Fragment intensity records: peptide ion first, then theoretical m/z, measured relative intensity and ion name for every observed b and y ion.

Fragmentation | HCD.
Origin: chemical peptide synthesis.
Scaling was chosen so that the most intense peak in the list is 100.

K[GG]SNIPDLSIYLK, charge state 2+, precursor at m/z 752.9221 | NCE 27
147.113=4 <y1>
260.197=5 <y2>
330.177=9 <b2>
423.260=10 <y3>
444.220=9 <b3>
536.344=3 <y4>
557.304=43 <b4>
623.376=4 <y5>
654.357=1 <b5>
736.460=6 <y6>
769.384=2 <b6>
851.487=3 <y7>
882.468=2 <b7>
948.540=100 <y8>
969.500=3 <b8>
1061.624=9 <y9>
1082.584=5 <b9>
1175.667=17 <y10>
1245.647=4 <b10>
1262.699=9 <y11>
1358.731=3 <b11>

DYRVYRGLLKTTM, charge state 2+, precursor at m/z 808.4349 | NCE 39
150.058=8 <y1>
251.106=35 <y2>
279.098=5 <b2>
352.154=2 <y3>
427.219=2 <b6^2>
435.199=9 <b3>
455.730=1 <b7^2>
480.249=7 <y4>
512.272=1 <b8^2>
534.267=2 <b4>
568.814=1 <b9^2>
593.333=2 <y5>
632.862=10 <b10^2>
669.390=8 <y11^2>
683.385=2 <b11^2>
697.330=1 <b5>
733.909=5 <b12^2>
750.921=100 <y12^2>
763.438=1 <y7>
853.432=1 <b6>
1082.603=4 <y9>
1136.621=7 <b9>
1181.671=8 <y10>

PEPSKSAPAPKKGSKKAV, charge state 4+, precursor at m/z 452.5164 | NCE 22
227.103=20 <b2>
270.145=1 <b5^2>
349.179=7 <b7^2>
359.235=4 <y7^2>
370.905=13 <y11^3>
394.584=1 <y12^3>
406.900=4 <b12^3>
423.594=3 <y13^3>
433.224=1 <b9^2>
471.808=5 <y9^2>
507.327=3 <y10^2>
527.654=100 <y16^3>
539.282=2 <b5>
540.314=2 <b16^3>
545.798=1 <b11^2>
555.853=27 <y11^2>
563.993=2 <b17^3>
570.668=6 <y17^3>
589.367=3 <y6>
591.372=3 <y12^2>
634.888=6 <y13^2>
697.352=2 <b7>

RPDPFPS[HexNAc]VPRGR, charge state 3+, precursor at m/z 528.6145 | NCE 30
175.119=3 <y1>
232.140=1 <y2>
254.161=12 <b2>
369.188=100 <b3>
485.294=5 <y4>
486.267=7 <y7^2>
608.328=78 <y9^2>
665.841=2 <y10^2>
714.367=8 <y11^2>
971.527=4 <y7>